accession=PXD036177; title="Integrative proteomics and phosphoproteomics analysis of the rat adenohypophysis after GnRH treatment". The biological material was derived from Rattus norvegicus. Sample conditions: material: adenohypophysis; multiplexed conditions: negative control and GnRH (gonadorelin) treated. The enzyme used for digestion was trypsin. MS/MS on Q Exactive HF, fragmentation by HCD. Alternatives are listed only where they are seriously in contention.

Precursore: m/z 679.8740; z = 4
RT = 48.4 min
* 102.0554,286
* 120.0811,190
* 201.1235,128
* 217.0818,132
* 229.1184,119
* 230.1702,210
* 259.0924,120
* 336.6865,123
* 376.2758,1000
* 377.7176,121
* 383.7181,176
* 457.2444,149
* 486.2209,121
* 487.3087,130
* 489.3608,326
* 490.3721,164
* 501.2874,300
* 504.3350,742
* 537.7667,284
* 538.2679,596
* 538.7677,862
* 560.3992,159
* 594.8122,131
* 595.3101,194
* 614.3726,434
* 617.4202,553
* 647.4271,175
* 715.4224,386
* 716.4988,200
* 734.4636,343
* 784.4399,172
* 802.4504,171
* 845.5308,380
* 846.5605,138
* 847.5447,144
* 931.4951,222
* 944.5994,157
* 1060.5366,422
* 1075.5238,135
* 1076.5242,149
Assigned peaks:
- y1, 376.2758
- y2, 504.3350
- y3, 617.4202
- y5, 845.5308
- y6, 944.5994
- b3, 501.2874
- b4, 614.3726
- b5, 715.4224
- b6, 802.4504
- b7, 931.4951
- b8, 1060.5366
- y2-NH3, 487.3087
- b6-H2O, 784.4399
- internal-EV-CO, 201.1235
- internal-SE, 217.0818
- internal-EV, 229.1184
- internal-EE, 259.0924
- internal-DLEQ, 486.2209
- immonium E, 102.0554
- cleaved tag, 230.1702
Leading candidate: [TMT6plex]-EAALTSEEVGADLEQVEVLQK[TMT6plex]
Chance of being right: 0.99
Also possible: none
Mods: a TMT 6/10/11-plex tag on the N-terminus and a TMT 6/10/11-plex tag on K21; Bonds covered: 11 of 20; Neutral mass: 2715.467 Da